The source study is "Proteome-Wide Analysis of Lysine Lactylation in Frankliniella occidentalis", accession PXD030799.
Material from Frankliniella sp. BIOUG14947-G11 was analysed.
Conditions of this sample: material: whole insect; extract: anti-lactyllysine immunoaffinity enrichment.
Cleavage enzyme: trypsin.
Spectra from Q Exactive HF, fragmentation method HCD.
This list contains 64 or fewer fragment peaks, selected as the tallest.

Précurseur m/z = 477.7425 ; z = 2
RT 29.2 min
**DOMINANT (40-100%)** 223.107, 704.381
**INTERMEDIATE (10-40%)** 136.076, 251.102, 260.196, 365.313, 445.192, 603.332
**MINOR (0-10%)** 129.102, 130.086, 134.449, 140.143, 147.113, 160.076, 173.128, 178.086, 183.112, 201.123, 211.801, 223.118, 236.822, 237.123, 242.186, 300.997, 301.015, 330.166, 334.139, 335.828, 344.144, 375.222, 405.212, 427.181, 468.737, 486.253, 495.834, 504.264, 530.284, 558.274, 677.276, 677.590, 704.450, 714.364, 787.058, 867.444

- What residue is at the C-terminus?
  Lysine (K).

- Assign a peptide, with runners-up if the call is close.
  SYTVEDIK (prob. 0.99)

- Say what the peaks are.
  129.102	y1-H2O
130.086	y1-NH3
136.076	immonium Y
147.113	y1
173.128	int TV-CO
183.112	int TV-H2O
201.123	int TV
223.107	a2
242.186	y2-H2O
251.102	b2
260.196	y2
330.166	int TVE
334.139	b3-H2O
344.144	int VED
375.222	y3
445.192	int TVED
468.737	precursor-H2O++
486.253	y4-H2O
504.264	y4
603.332	y5
677.276	b6-H2O
704.381	y6
867.444	y7

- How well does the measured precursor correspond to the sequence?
  The mass error is -0.1 ppm, as the calculated m/z is 477.7426.